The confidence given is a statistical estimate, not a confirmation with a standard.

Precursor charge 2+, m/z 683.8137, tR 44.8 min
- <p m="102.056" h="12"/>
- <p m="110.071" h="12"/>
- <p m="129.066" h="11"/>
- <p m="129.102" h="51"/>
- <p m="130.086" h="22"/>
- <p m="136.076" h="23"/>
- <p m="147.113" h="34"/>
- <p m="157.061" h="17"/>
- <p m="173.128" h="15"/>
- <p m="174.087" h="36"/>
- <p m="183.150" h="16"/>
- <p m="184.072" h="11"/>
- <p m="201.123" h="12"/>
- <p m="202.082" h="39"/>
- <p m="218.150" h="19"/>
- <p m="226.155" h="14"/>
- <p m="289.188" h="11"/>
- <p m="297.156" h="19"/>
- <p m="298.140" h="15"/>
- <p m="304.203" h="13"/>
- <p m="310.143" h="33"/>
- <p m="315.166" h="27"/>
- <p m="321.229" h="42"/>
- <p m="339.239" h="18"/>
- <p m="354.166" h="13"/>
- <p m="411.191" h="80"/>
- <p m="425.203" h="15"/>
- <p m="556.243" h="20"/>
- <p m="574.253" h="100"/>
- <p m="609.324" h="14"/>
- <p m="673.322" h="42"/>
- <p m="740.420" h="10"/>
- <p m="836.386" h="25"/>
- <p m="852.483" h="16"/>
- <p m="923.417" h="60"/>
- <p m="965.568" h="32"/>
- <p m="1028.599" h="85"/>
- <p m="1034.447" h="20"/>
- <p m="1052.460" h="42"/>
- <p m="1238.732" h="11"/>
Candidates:
1. NSLESYVYTM(diox)K, 90%
Mass error: +0.4 ppm | Matched intensity: 67% | Bonds covered: 9 of 10 | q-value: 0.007 | Measured neutral mass: 1365.613 Da | Stretches of unproven order: N1-S2
Peak identities: y4 = 574.253; y3 = 411.191; y7 = 923.417; y1-H2O = 129.102; y5 = 673.322; y8 = 1052.460; b2 = 202.082; a2 = 174.087; y1 = 147.113; y2 = 310.143; b3 = 315.166; y6 = 836.386; Y immonium = 136.076; y1-NH3 = 130.086; y4-H2O = 556.243; y8-H2O = 1034.447; b3-H2O = 297.156; int. SL-CO = 173.128; b3-NH3 = 298.140; int. SL = 201.123; E immonium = 102.056; b2-H2O = 184.072

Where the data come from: The specimen is from Schistosoma mansoni. Sample details: material: esophageal fragment; time: adult, 45 days after mouse infection. The protease used was trypsin.